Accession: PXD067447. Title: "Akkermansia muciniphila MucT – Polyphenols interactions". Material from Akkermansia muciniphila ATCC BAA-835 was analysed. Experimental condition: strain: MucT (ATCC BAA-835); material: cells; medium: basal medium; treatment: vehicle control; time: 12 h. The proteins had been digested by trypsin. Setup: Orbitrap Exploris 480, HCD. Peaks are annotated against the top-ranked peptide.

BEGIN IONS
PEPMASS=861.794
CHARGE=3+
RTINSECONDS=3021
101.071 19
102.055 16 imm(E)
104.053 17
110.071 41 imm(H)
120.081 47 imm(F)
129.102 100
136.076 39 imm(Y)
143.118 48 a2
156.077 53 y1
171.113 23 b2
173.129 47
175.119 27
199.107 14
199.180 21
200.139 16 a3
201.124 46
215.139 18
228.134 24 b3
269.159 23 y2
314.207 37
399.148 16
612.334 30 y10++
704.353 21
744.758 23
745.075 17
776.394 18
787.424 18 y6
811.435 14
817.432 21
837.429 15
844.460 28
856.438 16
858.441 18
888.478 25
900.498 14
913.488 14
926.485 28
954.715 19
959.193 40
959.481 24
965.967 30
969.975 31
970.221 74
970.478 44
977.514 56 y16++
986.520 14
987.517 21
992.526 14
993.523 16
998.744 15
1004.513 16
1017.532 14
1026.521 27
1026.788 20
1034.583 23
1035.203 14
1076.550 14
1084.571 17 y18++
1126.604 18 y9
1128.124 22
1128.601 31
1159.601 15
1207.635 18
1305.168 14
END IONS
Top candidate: GLGTSTLPLRFNCPPEIYLLELH
Conf.: strong, 90%
Mods: none
Chemical formula: C119H187N29O33S
Share of listed intensity explained: 28%
Bond coverage: 9 of 22
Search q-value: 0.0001
Precursor neutral mass: 2582.360 Da